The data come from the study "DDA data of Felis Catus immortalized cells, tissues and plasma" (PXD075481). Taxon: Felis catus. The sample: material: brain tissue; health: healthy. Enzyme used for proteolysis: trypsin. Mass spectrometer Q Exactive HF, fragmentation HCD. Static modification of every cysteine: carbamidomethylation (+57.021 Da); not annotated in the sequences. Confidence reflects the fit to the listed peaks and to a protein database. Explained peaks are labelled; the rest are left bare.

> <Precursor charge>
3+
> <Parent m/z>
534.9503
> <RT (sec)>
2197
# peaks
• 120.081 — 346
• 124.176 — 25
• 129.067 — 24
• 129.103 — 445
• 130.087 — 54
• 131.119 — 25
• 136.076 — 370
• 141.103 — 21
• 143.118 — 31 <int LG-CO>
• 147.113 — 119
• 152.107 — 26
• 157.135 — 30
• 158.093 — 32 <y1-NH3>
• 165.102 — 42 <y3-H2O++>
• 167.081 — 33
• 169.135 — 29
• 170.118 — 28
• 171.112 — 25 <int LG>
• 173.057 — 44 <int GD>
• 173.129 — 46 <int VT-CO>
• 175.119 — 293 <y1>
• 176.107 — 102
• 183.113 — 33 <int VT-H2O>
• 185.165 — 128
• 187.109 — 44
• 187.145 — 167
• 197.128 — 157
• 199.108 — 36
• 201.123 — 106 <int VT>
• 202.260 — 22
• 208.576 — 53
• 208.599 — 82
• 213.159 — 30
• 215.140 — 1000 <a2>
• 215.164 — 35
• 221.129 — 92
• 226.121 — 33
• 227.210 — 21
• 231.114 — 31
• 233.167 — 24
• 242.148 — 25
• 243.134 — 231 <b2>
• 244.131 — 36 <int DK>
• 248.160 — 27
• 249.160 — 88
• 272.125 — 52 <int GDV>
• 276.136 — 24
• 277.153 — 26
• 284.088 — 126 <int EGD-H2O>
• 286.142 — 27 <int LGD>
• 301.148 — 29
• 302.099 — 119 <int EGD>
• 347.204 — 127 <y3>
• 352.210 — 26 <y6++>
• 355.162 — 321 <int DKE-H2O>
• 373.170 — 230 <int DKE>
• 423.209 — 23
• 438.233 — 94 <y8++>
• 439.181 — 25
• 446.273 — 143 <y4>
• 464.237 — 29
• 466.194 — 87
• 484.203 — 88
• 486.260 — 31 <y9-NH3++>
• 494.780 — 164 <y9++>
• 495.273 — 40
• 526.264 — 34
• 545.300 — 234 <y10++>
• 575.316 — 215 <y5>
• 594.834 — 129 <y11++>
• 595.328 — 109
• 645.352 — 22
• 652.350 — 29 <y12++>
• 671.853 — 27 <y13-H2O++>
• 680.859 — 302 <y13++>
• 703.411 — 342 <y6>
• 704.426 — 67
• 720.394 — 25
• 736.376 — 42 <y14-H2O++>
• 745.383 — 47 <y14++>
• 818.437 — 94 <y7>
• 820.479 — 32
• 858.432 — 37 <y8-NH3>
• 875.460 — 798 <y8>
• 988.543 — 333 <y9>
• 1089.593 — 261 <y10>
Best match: LEGDVTLGDKEVTAR 0.99
PTMs: none
Monoisotopic mass: 1601.8261 Da
Precursor error: +1.9 ppm
Intensity explained: 65%
Bonds covered: 13 of 14
Order not fixed by the main ion series: T13-A14